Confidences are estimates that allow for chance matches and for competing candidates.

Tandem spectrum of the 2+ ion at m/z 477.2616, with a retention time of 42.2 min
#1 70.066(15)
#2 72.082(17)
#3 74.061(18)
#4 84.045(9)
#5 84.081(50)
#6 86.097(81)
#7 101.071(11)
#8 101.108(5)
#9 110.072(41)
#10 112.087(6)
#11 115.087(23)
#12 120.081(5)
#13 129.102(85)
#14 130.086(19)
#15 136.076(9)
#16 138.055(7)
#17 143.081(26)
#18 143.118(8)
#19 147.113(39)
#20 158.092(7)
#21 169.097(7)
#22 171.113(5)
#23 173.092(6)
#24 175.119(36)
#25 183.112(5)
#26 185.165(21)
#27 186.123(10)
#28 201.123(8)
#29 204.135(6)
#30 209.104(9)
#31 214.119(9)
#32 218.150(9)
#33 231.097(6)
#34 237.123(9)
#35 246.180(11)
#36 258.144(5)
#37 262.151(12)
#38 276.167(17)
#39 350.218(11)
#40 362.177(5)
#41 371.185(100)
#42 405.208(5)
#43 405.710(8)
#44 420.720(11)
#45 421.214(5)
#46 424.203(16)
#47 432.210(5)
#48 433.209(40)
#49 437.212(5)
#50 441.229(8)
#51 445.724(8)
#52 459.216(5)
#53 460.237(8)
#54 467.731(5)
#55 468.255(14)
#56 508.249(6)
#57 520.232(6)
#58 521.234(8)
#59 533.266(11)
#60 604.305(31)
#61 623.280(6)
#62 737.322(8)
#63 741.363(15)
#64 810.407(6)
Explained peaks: y1 175.119 | y2 276.167 | y3 405.208 | y4 533.266 | y5 604.305 | y6 741.363 | y6^2+ 371.185 | y7^2+ 420.720 | b3 350.218 | y1-NH3 158.092 | y6-H2O^2+ 362.177 | a2 185.165 | precursor-H2O^2+ 468.255 | internal HA 209.104 | internal ET 231.097 | immonium V 72.082 | immonium T 74.061 | immonium E-H2O 84.045 | immonium L/I 86.097 | immonium Q 101.071 | immonium H 110.072 | immonium R-NH3 112.087
Leading candidate: LVHAQETR, probability 99%
Monoisotopic mass: 952.5090 Da
Intensity explained: 47%
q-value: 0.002
Precursor neutral mass: 952.509 Da

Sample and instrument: Conditions of this sample: organism: Synechococcus; treatment: cyanophage infection. Protease for the digest: trypsin. The fragmentation method was HCD, and the measurements were made on Q Exactive.